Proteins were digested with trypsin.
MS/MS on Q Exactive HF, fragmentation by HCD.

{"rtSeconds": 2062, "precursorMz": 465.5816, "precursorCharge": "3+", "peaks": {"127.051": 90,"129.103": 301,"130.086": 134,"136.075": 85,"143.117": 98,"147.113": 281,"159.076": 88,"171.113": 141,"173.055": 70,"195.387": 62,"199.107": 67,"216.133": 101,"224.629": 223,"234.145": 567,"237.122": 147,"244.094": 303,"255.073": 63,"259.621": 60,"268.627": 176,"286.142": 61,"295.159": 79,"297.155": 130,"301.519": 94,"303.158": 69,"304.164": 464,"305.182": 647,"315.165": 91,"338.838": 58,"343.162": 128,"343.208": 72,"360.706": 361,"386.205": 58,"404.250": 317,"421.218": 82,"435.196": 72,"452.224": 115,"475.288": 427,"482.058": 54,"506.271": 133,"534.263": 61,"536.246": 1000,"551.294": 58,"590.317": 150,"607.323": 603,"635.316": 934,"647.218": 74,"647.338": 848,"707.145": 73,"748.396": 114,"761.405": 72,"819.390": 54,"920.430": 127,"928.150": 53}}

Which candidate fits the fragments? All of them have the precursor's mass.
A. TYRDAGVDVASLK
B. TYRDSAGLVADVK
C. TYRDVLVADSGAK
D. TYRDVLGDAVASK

D. Matched b and y ions per candidate: 5 for A, 5 for B, 7 for C and 12 for D.

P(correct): 0.99
Fragment ions: 129.10 -> y1-H2O | 130.09 -> y1-NH3 | 136.08 -> Imm-Y | 143.12 -> internal LG-CO | 147.11 -> y1 | 159.08 -> internal AS | 171.11 -> internal LG | 173.06 -> internal GD | 216.13 -> y2-H2O | 234.15 -> y2 | 237.12 -> a2 | 244.09 -> internal GDA | 259.62 -> b4-H2O^2 | 268.63 -> b4^2 | 286.14 -> internal LGD | 305.18 -> y3 | 315.17 -> y7-H2O^2 | 343.16 -> internal GDAV | 404.25 -> y4 | 421.22 -> b3 | 435.20 -> internal YRD | 475.29 -> y5 | 534.26 -> internal YRDV | 536.25 -> b4 | 590.32 -> y6 | 607.32 -> a5 | 635.32 -> b5 | 647.34 -> y7 | 748.40 -> b6